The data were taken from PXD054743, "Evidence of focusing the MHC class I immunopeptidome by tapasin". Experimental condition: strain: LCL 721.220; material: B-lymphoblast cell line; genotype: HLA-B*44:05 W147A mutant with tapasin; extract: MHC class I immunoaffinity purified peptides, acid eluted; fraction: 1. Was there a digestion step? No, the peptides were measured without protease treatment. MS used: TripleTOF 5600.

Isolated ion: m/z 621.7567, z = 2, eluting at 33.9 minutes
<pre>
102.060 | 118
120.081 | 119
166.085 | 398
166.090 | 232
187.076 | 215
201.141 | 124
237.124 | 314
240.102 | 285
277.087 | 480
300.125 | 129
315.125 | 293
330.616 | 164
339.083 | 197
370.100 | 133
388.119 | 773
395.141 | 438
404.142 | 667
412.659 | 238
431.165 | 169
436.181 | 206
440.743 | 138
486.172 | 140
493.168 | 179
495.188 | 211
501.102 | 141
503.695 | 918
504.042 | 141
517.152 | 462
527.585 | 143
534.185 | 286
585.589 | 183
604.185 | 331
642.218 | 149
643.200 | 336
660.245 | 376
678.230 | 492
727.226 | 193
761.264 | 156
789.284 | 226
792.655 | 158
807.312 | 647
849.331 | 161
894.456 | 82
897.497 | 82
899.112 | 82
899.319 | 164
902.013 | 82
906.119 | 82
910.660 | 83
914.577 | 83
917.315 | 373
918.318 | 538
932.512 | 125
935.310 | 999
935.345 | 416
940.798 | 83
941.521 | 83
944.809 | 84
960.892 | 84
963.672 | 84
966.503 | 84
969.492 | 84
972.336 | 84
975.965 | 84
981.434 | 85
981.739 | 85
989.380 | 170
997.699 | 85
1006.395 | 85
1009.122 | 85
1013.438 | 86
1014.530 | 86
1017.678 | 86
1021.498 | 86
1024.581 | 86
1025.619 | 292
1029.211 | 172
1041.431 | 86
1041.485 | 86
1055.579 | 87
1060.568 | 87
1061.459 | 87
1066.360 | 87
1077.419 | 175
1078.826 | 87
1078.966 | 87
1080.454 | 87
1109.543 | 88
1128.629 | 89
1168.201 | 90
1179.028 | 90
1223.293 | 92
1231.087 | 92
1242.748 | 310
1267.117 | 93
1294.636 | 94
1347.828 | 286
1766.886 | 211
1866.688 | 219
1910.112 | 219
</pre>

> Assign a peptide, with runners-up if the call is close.
QEM(ox)ESGEQAAF - 99%

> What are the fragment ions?
388.119: b3-NH3, 918.318: b8-NH3, 678.230: b6, 517.152: b4-NH3, 935.345: b8, 166.085: y1, 917.315: b8-H2O, 604.185: b5-NH3, 237.124: y2, 534.185: b4, 240.102: b2-H2O, 789.284: b7-H2O, 1077.419: b10, 120.081: Imm-F, 1006.395: b9

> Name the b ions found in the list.
b4, b6, b8, b9 and b10.

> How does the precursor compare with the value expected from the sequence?
The calculated m/z equals 621.7508; accordingly, the error equals +9.5 ppm.

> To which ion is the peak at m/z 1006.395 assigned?
The ion b9 gives the peak at m/z 1006.395; it corresponds to the first 9 residues (QEMESGEQA), charge 1+.

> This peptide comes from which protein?
Histone deacetylase 9 (HDAC9, Q9UKV0), residues 561 to 571.